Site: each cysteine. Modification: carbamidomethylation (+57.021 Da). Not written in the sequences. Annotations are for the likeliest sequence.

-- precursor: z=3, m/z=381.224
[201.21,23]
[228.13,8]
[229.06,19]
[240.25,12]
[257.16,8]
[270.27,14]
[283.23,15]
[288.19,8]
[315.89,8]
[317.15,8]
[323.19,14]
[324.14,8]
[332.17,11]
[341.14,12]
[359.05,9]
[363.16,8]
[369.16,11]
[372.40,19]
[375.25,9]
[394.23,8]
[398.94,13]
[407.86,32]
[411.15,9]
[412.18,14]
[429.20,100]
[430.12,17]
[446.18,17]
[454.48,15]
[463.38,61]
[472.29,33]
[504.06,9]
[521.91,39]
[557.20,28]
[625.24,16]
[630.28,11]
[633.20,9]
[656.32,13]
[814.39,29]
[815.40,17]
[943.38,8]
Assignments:
* 332.17 = y3
* 429.20 = y4
* 557.20 = y5
* 656.32 = y6
* 814.39 = y8
* 407.86 = y8 2+
* 943.38 = y9
* 472.29 = y9 2+
* 521.91 = y10 2+
* 257.16 = y2-H2O
* 411.15 = y4-H2O
* 412.18 = y4-NH3
* 463.38 = y9-H2O 2+
* 375.25 = prec-H2O 3+
* 430.12 = y4 isotope
* 815.40 = y8 isotope
Best hit: VVEGTVKPGQK
Estimated confidence: 99%
Modified residues: none | Elemental formula: C50H88N14O16 | Cleavages seen: 7 of 10 | Protein: Elongation factor 4 (lepA, P37949) | Position in protein: 222-232 | Taxon: Bacillus subtilis | Measured neutral mass: 1140.650 Da | Stretches of unproven order: G4-T5, G9-K11

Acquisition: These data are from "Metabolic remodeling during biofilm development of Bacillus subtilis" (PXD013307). Organism of origin: Bacillus subtilis subsp. subtilis NCIB 3610 = ATCC 6051 = DSM 10. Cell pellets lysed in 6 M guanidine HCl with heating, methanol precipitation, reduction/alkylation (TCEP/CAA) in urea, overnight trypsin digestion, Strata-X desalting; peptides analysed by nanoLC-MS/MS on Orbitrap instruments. Experimental condition: strain: NCIB 3610; material: pellicle biofilm cells; time: 32 h. The proteins were cleaved with trypsin. Fragmented using HCD. Fragment masses are of low resolution, good to about 0.5 m/z.